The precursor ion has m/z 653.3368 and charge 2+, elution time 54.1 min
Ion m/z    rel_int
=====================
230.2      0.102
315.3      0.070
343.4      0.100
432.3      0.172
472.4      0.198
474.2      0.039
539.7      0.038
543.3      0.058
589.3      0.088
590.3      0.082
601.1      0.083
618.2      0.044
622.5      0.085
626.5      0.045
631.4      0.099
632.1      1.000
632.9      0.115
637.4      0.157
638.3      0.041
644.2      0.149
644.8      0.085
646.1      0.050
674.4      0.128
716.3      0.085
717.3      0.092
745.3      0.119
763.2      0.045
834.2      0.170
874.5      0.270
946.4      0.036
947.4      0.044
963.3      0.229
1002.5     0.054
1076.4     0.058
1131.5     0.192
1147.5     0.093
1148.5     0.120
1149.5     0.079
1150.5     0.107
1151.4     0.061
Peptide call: (+229.16)-IEAMAEQER
Assignment confidence: very high, 99%
Next best: none
Elemental formula: C51[13C]4H93N14[15N]O19S | Monoisotopic mass: 1304.6597 Da | Error: -0.5 ppm | Intensity explained: 60% | Cleavages seen: 8 of 8 | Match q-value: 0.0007 | From protein: Nuclear pore complex protein Nup133 (Nup133, Q8R0G9) | Protein positions: 991-999 | Taxon: Mus musculus | Precursor neutral mass: 1304.659 Da | Order not shown by the fragments: none
Annotation: 315.3 -> a1; 343.4 -> b1; 432.3 -> y3; 472.4 -> b2; 632.1 -> y5; 644.2 -> precursor-H2O++; 674.4 -> b4; 745.3 -> b5; 763.2 -> y6; 834.2 -> y7; 874.5 -> b6; 946.4 -> y8-NH3; 963.3 -> y8; 1002.5 -> b7; 1131.5 -> b8

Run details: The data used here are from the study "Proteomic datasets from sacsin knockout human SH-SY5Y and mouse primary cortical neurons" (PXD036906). The biological material was derived from Mus musculus. Protease used: trypsin. The data were collected using CID fragmentation. MS2 resolution: low (0.5 m/z tolerance).